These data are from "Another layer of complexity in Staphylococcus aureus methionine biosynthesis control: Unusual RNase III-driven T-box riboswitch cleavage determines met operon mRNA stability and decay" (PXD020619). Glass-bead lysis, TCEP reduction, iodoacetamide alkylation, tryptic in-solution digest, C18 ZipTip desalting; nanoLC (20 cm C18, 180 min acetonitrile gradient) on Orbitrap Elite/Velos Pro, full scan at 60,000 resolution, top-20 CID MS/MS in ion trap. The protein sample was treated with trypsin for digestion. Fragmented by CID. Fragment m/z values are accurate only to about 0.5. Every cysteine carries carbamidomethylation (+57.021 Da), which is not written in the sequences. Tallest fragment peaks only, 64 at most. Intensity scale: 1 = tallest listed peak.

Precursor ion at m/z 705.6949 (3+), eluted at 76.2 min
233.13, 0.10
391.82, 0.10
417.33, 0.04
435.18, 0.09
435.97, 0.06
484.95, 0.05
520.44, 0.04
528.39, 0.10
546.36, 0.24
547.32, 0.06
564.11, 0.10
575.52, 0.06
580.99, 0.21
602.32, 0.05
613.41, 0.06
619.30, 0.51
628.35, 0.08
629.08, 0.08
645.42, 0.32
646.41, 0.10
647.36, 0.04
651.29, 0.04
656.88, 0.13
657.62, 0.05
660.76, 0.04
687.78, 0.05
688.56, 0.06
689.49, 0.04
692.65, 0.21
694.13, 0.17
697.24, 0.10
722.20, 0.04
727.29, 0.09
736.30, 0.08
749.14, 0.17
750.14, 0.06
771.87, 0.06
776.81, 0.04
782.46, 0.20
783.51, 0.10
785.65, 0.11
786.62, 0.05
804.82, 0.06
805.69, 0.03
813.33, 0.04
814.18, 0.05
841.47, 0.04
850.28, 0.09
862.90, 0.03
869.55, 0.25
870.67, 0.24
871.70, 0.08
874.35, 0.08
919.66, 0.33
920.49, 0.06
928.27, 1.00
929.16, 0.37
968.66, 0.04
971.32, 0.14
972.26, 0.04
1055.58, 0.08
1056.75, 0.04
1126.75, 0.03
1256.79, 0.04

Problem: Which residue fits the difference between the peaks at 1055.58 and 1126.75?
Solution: Difference 71.17, in line with alanine (A) (residue mass 71.04).

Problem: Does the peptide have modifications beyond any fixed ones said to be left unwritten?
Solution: No, there is none to report.

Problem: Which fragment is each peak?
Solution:
a(2): 233.13
y(6)(2+): 391.82
y(3): 417.33
y(7)(2+): 435.18
y(9)(2+) or y(4)-H2O: 528.39
y(4): 546.36
y(4) isotope: 547.32
y(10)(2+): 564.11
y(15)(3+): 580.99
b(5)-NH3: 602.32
b(5): 619.30
y(11)(2+) or y(5)-NH3: 628.35
y(5): 645.42
y(5) isotope: 646.41
y(17)(3+): 656.88
y(12)(2+): 692.65
b(13)(2+): 736.30
y(13)(2+): 749.14
y(6): 782.46
y(6) isotope: 783.51
b(14)(2+): 785.65
b(15)(2+): 850.28
y(7): 869.55
y(16)(2+): 928.27
y(8): 968.66
b(17)(2+): 971.32
y(9): 1055.58
y(9) isotope: 1056.75
y(10): 1126.75

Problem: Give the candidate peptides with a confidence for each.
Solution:
#1 FIDNELKEASVSHVEIER (firm)

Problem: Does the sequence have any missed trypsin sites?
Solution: No cut occurred after K7, so the count is 1.

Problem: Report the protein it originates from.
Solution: Small ribosomal subunit protein uS3 (rpsC, A6QJ86), residues 41 to 58.

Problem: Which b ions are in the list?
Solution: b5, b13, b14, b15 and b17.